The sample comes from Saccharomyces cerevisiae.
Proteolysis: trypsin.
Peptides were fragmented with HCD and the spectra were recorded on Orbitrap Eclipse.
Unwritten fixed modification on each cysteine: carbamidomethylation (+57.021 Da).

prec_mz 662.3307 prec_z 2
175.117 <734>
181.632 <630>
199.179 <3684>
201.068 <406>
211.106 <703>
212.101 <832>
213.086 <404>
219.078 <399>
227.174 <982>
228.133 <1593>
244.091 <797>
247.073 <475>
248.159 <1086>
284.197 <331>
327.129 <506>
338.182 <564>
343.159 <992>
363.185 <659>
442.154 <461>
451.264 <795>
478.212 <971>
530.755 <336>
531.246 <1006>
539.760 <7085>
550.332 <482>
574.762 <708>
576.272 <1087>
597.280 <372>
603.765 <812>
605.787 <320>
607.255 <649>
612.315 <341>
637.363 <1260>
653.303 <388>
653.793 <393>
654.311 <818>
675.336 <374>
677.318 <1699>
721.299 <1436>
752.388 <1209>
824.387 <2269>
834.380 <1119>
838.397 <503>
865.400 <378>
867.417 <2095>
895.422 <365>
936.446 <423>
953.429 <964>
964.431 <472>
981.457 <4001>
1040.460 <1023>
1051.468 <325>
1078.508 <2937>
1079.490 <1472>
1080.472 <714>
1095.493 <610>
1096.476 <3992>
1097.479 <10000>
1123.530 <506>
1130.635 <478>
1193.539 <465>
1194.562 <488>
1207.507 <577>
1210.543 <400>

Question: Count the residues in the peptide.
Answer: Length: 12 residues.

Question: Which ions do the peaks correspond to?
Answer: y1+ +R (175.117) | y5+ (576.272) | y6+ +T (677.318) | y7+ +F (824.387) | y8+ +E (953.429) | y9+ +S (1040.460) | y10+ +G (1097.479) | y11++ +I (605.787) | b2+ +LI (227.174) | b3+ +G (284.197) | y11-NH3+ (1193.539) | a2+ (199.179)

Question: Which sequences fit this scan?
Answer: LIGSEFTGTNER (0.99)
Probably co-isolated: MDPNDDSVIYR [z=2] - b2+ (247.073) | y2+ (338.182) | y3+ (451.264) | y4+ (550.332) | y5+ (637.363) | y6+ (752.388) | y7+ (867.417) | y8+ (981.457) | y9+ (1078.508)